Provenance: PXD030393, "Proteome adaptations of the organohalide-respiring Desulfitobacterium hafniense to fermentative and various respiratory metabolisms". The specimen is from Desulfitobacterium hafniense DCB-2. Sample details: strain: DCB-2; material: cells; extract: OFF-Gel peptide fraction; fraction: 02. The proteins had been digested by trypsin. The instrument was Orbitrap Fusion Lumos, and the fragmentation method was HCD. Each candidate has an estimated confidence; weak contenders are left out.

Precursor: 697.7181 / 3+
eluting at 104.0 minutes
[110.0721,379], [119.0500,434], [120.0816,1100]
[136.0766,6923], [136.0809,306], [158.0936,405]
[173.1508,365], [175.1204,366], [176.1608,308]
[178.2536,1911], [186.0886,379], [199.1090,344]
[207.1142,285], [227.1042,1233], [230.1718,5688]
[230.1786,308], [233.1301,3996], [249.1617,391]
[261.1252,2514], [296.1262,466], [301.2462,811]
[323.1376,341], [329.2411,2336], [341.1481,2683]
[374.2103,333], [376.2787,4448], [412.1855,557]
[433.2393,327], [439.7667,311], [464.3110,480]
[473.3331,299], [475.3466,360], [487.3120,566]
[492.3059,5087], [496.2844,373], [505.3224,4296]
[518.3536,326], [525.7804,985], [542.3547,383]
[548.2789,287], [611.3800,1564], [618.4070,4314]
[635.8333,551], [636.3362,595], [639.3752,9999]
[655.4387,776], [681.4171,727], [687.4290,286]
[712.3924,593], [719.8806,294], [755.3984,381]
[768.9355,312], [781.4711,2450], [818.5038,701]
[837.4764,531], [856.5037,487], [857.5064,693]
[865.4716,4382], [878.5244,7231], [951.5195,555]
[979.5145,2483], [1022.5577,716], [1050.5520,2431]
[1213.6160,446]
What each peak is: y1 at 376.2787; y2 at 505.3224; y3 at 618.4070; y4 at 781.4711; y5 at 878.5244; y5^2 at 439.7667; b1 at 329.2411; b2 at 492.3059; b3 at 639.3752; b5 at 865.4716; b6 at 979.5145; b7 at 1050.5520; b8 at 1213.6160; y2-H2O at 487.3120; a1 at 301.2462; a2 at 464.3110; a3 at 611.3800; a5 at 837.4764; a6 at 951.5195; a7 at 1022.5577; internal NA-CO at 158.0936; internal NA at 186.0886; internal PE-CO at 199.1090; internal PE at 227.1042; internal YP-CO at 233.1301; internal YP at 261.1252; internal PEN-H2O at 323.1376; internal PEN at 341.1481; internal PYI at 374.2103; internal PENA at 412.1855; immonium F at 120.0816; immonium Y at 136.0766; whole tag at 230.1718
Proposed sequence: [+229.1629]-VYFPENAYPYIEK[+229.1629]
Confidence: 0.99
Modifications: a TMT 6/10/11-plex tag on the N-terminus and a TMT 6/10/11-plex tag on K13; Molecular formula: C96[13C]8H149N17[15N]2O26; Calculated mass: 2090.1130 Da; Precursor error: +9.3 ppm; Matched intensity: 84%; Bond coverage: 11 of 12; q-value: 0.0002; Species: Desulfitobacterium hafniense; Order not fixed by the main ion series: P4-E5